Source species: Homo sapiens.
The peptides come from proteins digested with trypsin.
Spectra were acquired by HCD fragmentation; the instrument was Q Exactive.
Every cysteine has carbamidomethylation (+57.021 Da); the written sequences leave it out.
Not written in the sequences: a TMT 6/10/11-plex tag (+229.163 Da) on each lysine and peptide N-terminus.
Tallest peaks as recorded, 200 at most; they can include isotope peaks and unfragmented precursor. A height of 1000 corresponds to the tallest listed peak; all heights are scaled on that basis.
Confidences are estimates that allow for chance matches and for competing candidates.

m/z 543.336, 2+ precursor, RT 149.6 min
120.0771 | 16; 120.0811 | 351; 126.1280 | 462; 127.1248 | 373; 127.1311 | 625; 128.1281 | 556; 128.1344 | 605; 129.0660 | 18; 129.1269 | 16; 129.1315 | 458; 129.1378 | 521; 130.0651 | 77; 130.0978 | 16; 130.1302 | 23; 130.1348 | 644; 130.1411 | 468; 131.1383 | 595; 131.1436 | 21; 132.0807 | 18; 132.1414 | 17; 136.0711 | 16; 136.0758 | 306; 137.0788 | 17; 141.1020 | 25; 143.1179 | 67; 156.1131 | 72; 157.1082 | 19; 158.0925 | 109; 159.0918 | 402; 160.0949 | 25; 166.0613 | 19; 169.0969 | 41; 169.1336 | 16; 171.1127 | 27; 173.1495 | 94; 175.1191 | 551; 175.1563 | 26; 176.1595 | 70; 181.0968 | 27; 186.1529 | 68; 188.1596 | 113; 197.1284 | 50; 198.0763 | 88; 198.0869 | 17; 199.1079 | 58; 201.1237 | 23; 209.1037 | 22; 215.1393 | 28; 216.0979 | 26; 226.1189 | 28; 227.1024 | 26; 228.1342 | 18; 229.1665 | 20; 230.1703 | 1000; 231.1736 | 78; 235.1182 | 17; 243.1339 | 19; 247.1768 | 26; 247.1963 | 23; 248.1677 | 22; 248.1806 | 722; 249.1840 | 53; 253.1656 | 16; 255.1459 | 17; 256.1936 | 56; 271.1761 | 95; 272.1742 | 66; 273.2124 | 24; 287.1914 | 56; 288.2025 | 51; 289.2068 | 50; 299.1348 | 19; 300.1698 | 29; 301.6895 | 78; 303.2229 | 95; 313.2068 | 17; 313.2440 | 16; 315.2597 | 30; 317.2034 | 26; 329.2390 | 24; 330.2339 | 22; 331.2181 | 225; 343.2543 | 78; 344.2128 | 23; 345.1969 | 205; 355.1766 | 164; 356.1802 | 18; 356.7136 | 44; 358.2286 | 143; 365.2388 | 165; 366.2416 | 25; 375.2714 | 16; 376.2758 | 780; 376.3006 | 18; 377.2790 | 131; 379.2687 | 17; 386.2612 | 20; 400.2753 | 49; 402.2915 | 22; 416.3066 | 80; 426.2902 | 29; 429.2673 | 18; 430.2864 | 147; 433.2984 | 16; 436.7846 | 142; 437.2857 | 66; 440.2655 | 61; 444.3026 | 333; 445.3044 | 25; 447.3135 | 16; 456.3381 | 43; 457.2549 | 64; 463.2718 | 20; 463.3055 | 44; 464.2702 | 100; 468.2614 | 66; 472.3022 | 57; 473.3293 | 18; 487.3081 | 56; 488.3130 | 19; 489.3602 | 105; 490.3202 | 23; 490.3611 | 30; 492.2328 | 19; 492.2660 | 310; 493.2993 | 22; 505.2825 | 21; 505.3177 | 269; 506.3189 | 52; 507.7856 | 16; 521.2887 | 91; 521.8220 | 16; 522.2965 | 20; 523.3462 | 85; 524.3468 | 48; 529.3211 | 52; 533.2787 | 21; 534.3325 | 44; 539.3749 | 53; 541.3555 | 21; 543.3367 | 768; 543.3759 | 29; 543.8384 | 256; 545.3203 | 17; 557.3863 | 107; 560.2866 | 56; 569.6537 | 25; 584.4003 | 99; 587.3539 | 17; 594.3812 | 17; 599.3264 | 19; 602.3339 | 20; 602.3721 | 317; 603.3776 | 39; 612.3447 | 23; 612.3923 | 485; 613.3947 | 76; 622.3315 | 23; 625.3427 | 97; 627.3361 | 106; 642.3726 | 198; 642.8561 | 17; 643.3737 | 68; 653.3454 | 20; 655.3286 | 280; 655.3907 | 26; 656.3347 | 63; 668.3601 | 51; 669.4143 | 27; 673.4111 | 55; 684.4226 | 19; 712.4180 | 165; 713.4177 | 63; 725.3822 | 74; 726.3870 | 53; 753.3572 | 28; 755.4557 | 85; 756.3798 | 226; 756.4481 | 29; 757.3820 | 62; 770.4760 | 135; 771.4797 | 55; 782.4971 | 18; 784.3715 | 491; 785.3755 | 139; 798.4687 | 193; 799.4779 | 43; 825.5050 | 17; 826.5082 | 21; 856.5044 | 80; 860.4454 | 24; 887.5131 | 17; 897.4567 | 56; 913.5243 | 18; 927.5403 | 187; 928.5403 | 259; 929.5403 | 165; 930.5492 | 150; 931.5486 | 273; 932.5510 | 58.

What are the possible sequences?
TLPAWIR
Assignment confidence: 95%
Could also be: -

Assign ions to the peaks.
y1 = 175.12; y2 = 288.20; y4 = 545.32; y5 = 642.37; y6 = 755.46; b1 = 331.22; b2 = 444.30; b3 = 541.36; b4 = 612.39; b5 = 798.47; y1-H2O = 157.11; y1-NH3 = 158.09; y2-NH3 = 271.18; y3-NH3 = 457.25; y5-NH3 = 625.34; b2-H2O = 426.29; b3-H2O = 523.35; b4-H2O = 594.38; a1 = 303.22; a2 = 416.31; a4 = 584.40; a5 = 770.48; precursor-H2O²⁺ = 534.33; precursor²⁺ = 543.34; internal PAW = 355.18; internal LPAW = 468.26; immonium W = 159.09; cleaved tag = 230.17; reporter ion = 126.13; reporter ion = 127.12; reporter ion = 127.13; reporter ion = 128.13; reporter ion = 128.13; reporter ion = 129.13; reporter ion = 129.13; reporter ion = 129.14; reporter ion = 130.13; reporter ion = 130.13; reporter ion = 130.14; reporter ion = 131.14; reporter ion = 131.14; reporter ion isotope = 132.14; immonium W isotope = 160.09; cleaved tag isotope = 231.17; internal PAW isotope = 356.18; b2 isotope = 445.30; b3-H2O isotope = 524.35; precursor²⁺ isotope = 543.84; b4 isotope = 613.39; y5 isotope = 643.37; a5 isotope = 771.48; b5 isotope = 799.48

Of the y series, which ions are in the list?
y1, y2, y4, y5 and y6.